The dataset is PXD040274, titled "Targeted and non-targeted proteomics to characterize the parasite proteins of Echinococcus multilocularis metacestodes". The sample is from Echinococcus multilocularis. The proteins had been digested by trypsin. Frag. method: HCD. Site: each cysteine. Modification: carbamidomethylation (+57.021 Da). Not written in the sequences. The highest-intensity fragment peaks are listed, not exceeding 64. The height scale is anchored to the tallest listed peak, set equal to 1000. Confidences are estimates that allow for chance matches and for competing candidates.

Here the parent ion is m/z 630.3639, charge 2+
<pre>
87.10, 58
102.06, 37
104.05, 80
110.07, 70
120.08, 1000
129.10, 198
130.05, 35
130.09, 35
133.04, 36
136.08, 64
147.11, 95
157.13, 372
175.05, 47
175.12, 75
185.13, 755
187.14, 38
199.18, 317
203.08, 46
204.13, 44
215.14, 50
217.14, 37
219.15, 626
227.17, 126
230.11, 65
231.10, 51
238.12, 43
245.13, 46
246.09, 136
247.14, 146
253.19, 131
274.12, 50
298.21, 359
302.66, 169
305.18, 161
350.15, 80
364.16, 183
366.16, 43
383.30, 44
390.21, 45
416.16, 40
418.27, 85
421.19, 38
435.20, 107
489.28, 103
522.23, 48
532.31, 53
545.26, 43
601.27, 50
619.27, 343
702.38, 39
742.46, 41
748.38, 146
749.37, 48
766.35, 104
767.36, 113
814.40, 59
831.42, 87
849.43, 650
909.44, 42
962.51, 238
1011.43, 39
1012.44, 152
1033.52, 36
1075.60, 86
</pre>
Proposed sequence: LALITESNLGTK (almost certain, 99%)
Calculated monoisotopic mass: 1258.7133 Da; Precursor error: -0.0 ppm; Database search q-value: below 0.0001
Assignments:
147.11	y1
305.18	y3
418.27	y4
532.31	y5
748.38	y7
849.43	y8
962.51	y9
1075.60	y10
185.13	b2
298.21	b3
129.10	y1-H2O
130.09	y1-NH3
831.42	y8-H2O
157.13	a2
102.06	Imm-E